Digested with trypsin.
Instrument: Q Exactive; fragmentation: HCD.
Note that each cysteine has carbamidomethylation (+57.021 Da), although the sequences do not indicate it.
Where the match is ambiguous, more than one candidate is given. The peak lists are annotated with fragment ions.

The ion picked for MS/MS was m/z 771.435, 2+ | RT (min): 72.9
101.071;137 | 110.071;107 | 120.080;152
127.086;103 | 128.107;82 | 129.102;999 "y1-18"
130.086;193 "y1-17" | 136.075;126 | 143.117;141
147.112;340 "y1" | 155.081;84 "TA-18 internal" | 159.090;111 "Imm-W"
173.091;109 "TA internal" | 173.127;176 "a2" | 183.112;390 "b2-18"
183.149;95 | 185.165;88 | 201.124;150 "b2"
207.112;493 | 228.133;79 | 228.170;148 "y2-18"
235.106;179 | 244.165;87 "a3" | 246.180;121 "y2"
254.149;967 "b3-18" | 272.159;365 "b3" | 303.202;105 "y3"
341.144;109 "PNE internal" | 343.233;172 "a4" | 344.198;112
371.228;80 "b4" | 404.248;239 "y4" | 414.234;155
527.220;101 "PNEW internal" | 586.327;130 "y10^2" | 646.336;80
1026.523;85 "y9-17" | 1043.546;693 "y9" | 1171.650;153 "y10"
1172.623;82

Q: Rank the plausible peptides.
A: VTAVKPNEWITGVK 0.99

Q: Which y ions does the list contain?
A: y1, y2, y3, y4, y9 and y10.

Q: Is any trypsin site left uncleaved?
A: It has none.